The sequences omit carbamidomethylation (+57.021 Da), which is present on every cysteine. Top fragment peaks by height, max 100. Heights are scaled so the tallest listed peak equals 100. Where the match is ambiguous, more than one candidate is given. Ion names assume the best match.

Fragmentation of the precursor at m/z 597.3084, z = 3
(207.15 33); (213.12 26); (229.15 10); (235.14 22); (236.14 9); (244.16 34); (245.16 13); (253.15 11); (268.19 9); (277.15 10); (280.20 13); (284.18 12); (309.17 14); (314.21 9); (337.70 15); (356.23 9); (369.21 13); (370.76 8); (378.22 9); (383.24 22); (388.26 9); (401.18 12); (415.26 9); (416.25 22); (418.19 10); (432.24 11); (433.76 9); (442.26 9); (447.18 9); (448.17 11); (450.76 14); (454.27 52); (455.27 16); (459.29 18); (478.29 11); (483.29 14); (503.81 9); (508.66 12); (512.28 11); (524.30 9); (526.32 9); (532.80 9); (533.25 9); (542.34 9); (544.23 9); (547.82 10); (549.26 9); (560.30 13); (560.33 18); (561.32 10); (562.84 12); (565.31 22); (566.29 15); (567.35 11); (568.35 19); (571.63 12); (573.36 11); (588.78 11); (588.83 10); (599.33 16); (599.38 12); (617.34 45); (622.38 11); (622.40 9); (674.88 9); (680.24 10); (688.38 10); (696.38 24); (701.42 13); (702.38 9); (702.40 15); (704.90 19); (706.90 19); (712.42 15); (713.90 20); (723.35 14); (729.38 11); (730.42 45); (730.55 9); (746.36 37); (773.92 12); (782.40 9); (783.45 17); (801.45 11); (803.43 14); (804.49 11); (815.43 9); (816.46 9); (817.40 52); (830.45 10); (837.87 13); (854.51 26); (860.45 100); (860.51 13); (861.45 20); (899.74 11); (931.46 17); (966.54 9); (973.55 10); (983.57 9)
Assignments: 207.15 a2+ | 235.14 b2+ | 244.16 y2+ | 416.25 y4+ | 542.34 b5-H2O+ | 560.33 b5+ | 573.36 b11++ | 702.40 y7+ | 713.90 y14++ | 746.36 b6+ | 773.92 b15++ | 803.43 y8+ | 817.40 b7+ | 860.45 y9+ | 973.55 y10+
Interpretation: AYEPVWAIGTGKTATPQ
How sure: 99%
Chemical formula: C82H124N20O25
Error: -0.7 ppm
Intensity explained: 26%
Bonds covered: 11 of 16
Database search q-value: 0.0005
Observed mass: 1788.903 Da
Specificity: one end was not made by the enzyme
Residues the ladder does not order: A1-Y2, P4-V5, K12-T13, A14-T15, P16-Q17

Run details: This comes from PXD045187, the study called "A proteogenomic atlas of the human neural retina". The biological source of the sample is Homo sapiens. Retina homogenised, reduced/alkylated, in-solution digestion with trypsin, chymotrypsin or LysC+AspN; Evosep One C18 (30 samples/day), timsTOF Pro 2, positive mode dda-PASEF. Recorded for this sample: material: neural retina; clinical group: healthy (no visual impairment). The enzyme used for digestion was chymotrypsin. Tandem mass spectra were obtained on timsTOF Pro 2. MS2 resolution: low (0.5 m/z tolerance).